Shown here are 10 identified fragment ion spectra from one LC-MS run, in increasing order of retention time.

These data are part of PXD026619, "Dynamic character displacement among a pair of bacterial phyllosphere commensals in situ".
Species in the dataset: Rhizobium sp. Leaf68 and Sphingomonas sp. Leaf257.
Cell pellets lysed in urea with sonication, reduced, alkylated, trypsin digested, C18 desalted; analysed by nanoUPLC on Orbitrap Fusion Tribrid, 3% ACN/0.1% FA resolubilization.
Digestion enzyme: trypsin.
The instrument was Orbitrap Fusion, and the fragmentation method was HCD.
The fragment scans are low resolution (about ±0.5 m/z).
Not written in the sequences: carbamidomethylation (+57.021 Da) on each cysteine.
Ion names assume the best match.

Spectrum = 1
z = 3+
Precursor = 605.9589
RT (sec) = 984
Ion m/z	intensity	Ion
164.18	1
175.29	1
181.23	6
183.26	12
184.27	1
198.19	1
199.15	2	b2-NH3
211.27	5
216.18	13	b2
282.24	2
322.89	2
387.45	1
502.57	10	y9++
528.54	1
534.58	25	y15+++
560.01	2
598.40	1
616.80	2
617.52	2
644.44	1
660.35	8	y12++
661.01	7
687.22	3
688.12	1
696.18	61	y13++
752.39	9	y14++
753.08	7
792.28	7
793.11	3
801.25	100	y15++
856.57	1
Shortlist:
* SQPIASNDTEEGRAANR | confident, 99%
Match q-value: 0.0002 | Precursor neutral mass: 1814.855 Da

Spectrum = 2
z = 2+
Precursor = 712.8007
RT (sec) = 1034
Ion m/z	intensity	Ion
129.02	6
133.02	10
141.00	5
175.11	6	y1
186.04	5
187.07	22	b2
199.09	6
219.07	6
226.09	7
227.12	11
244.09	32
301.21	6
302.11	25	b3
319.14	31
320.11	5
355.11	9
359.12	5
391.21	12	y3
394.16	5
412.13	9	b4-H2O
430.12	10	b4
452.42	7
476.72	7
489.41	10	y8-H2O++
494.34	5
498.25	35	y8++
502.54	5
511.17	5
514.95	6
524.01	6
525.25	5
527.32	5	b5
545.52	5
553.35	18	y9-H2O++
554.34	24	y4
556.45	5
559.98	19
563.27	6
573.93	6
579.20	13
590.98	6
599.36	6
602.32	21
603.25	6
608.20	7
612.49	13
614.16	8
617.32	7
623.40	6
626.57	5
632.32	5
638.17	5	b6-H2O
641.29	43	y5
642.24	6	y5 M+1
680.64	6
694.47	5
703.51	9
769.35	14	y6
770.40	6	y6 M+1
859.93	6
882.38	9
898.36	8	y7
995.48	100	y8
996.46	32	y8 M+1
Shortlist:
* ADDQPEQSYSER | confident, 99%
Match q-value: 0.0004 | Precursor neutral mass: 1423.587 Da

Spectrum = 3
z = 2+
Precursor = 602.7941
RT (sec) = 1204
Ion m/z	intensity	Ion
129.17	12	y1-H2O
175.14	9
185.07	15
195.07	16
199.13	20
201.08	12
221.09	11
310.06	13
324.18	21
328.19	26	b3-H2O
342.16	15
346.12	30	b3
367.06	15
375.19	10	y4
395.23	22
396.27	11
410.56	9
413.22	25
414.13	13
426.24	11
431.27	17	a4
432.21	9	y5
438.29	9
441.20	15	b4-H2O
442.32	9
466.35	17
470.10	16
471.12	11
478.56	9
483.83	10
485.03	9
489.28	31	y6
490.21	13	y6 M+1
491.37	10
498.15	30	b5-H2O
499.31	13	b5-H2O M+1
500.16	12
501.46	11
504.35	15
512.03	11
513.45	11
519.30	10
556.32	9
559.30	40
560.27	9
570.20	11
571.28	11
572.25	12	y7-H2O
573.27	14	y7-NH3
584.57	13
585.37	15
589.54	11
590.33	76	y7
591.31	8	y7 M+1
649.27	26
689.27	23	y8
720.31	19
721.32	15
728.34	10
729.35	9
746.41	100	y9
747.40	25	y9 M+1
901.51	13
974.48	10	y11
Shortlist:
* ETDIGVTGGGNGK | confident, 99%
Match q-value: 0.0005 | Precursor neutral mass: 1203.574 Da

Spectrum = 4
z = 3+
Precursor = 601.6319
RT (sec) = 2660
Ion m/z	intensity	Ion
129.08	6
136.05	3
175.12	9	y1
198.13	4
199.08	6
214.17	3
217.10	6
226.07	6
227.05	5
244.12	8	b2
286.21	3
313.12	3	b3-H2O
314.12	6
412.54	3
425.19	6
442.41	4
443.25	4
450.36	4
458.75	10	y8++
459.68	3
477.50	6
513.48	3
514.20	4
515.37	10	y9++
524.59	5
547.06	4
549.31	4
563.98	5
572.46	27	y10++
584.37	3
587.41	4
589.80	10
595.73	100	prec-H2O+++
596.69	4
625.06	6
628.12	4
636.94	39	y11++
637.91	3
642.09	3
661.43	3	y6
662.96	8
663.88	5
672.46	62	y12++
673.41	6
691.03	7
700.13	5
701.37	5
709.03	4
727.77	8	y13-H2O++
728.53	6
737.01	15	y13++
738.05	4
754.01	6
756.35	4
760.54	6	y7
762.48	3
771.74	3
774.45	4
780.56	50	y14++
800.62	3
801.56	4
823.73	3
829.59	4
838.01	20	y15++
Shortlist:
* QDSEAENIRVNAAMVR | confident, 99%
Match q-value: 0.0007 | Precursor neutral mass: 1801.874 Da

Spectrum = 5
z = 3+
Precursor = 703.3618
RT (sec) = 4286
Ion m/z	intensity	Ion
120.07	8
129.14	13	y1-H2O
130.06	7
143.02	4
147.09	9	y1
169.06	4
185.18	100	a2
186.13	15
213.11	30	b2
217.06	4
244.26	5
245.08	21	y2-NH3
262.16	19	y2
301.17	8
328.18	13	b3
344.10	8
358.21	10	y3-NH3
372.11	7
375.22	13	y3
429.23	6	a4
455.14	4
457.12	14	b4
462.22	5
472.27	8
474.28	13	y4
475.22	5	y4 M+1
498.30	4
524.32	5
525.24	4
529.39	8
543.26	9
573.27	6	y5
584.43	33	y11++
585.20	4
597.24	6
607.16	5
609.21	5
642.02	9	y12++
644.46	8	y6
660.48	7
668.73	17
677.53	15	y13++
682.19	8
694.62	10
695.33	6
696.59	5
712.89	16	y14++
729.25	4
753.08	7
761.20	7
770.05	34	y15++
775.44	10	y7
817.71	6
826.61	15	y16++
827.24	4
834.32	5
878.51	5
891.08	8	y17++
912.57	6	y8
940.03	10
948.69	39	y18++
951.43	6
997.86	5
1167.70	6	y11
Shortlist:
* LVDEINAADGPTHMAVVLDK | confident, 99%
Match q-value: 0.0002 | Precursor neutral mass: 2107.064 Da

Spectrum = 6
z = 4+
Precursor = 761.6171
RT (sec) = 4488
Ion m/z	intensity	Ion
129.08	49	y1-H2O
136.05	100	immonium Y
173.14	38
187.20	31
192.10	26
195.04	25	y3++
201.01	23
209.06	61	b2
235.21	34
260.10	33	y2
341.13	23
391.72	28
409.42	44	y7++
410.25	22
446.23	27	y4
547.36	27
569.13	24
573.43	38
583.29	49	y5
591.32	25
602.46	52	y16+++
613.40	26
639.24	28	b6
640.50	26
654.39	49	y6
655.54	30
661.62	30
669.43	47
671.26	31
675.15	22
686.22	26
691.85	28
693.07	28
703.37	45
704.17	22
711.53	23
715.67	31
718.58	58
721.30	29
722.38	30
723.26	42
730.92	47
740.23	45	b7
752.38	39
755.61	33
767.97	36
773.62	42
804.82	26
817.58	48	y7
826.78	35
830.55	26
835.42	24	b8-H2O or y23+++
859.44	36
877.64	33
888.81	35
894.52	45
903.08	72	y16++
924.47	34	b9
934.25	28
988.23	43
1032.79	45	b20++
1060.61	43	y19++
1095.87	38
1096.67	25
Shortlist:
* AHDESVTIALSDPHGAALYDYYAHGELK | confident, 99%
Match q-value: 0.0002 | Precursor neutral mass: 3042.439 Da

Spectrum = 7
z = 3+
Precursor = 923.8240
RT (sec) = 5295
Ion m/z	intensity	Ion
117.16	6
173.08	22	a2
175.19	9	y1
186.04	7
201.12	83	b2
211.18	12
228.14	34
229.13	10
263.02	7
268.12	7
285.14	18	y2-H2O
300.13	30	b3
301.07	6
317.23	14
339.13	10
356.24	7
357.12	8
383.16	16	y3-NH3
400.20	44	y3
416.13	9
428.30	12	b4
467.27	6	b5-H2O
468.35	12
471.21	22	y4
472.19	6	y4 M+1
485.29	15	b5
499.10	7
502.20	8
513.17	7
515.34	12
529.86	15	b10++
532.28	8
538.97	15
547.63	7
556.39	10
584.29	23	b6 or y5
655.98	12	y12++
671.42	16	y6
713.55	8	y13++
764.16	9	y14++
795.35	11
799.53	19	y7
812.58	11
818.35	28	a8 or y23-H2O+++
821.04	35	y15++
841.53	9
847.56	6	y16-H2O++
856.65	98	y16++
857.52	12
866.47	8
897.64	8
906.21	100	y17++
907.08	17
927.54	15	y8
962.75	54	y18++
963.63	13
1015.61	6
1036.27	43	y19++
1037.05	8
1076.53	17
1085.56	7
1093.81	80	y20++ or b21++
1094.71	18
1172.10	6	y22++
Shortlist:
* AEVQGVDFLVANTDAQALKQSIAPQR | confident, 99%
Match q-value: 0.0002 | Precursor neutral mass: 2768.450 Da

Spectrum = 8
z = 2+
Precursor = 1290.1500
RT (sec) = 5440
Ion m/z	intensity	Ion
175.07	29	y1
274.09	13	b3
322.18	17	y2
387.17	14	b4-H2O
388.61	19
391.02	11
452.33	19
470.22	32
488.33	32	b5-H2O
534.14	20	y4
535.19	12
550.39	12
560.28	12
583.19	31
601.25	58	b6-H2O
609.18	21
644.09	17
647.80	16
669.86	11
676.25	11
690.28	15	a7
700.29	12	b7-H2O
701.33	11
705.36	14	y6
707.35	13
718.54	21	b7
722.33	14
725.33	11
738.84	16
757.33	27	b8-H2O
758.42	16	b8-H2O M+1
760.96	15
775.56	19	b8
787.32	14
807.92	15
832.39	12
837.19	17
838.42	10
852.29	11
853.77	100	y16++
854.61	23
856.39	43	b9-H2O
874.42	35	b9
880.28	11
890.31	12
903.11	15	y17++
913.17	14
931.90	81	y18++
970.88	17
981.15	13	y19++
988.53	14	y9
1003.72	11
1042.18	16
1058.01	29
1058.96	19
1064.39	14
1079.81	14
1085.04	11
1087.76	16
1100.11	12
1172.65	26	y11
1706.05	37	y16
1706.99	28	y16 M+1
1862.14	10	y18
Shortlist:
* DGTMTLVGVPDSPHPSPSVGNLVFR | confident, 99%
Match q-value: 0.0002 | Precursor neutral mass: 2578.285 Da

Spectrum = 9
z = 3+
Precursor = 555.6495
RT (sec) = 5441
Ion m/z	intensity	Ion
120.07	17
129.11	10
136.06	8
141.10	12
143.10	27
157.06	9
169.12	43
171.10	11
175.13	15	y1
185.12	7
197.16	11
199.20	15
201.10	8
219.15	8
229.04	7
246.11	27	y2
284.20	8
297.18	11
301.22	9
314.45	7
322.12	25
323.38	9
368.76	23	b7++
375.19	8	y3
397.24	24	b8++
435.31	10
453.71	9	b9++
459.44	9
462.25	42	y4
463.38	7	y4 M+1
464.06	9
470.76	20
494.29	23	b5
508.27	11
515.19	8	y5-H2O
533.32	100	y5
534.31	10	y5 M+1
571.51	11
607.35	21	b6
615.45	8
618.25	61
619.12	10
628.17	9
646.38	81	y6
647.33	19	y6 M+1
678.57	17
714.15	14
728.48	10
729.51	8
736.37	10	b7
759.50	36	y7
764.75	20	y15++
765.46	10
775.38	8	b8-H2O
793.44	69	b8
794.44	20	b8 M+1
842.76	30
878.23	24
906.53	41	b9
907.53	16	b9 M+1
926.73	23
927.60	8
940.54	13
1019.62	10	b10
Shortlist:
* HLTAALEGLLIASEAR | confident, 99%
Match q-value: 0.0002 | Precursor neutral mass: 1663.927 Da

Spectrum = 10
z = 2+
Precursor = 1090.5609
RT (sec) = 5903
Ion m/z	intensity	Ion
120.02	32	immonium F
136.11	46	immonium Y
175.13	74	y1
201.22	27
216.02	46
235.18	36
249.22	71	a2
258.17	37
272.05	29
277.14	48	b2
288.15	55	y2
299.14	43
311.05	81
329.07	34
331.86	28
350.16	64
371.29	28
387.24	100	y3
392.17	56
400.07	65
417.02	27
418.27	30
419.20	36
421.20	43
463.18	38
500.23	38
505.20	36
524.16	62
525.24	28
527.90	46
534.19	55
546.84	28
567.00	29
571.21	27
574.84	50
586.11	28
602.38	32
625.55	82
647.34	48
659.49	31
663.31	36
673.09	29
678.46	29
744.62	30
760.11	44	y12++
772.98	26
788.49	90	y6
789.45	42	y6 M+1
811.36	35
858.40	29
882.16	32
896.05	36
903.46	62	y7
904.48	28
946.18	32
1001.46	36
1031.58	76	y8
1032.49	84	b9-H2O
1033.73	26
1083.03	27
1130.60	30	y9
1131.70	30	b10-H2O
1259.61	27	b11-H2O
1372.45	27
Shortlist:
* LYNAAEFLQVQDYTHVLR | confident, 99%
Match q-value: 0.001 | Precursor neutral mass: 2179.107 Da